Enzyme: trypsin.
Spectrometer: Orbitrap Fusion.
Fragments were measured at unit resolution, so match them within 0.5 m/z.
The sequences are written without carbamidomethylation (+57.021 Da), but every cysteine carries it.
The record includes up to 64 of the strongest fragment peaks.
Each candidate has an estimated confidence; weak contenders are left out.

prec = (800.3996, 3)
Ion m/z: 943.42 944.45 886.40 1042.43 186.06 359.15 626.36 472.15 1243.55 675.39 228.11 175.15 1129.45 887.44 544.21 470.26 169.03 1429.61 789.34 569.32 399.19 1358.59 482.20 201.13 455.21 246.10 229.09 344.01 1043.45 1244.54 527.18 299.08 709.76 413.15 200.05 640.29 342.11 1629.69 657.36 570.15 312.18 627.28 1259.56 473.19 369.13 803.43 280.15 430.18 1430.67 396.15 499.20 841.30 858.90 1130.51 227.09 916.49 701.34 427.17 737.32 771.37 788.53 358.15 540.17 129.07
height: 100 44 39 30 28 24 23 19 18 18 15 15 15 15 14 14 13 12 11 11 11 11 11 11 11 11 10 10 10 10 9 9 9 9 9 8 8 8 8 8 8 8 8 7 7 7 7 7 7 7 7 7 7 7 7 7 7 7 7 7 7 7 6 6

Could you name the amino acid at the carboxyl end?
R, that is, arginine.

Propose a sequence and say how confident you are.
* ANINMLLAEADNSVGPYGVASHR, 99%

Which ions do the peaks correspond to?
b2-NH3 169.03; y1 175.15; b2 186.06; y3²⁺ 200.05; b3 299.08; y2 312.18; b4-NH3 396.15; y3 399.19; b4 413.15; y4 470.26; y9²⁺ 472.15; b5-NH3 527.18; b5 544.21; y5 569.32; y6 626.36; y6 iso1 627.28; b6-NH3 640.29; b6 657.36; y7 789.34; b8 841.30; y8 886.40; y9 943.42; y9 iso1 944.45; y10 1042.43; y10 iso1 1043.45; y11 1129.45; y11 iso1 1130.51; y12 1243.55; y12 iso1 1244.54; y13 1358.59; y14 1429.61; y14 iso1 1430.67; y16 1629.69

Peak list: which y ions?
y1, y2, y3, y4, y5, y6, y7, y8, y9, y10, y11, y12, y13, y14 and y16.